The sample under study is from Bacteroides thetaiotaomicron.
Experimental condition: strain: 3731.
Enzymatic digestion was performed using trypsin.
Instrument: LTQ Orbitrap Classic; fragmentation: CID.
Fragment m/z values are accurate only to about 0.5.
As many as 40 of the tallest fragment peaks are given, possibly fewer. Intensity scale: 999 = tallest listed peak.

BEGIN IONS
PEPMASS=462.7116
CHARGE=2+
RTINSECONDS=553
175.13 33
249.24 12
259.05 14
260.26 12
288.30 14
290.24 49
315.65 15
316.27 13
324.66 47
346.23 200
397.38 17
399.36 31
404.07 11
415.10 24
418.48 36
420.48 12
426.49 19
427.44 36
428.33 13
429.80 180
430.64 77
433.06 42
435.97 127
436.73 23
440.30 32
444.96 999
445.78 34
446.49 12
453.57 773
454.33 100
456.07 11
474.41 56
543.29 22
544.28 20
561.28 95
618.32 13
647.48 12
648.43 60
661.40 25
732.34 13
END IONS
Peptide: EFSSQGNR (high, 99%)
Molecular formula: C37H57N13O15; Error: -1.1 ppm; Matched intensity: 39%; Backbone bonds with an ion: 5 of 7; Order not shown by the fragments: E1-F2, G6-N7
Identified fragments: {"y1": 175.13, "y6^2": 324.66, "y3": 346.23, "precursor-18^2": 453.57, "y4": 474.41, "y5-18": 543.29, "y5": 561.28, "y6": 648.43}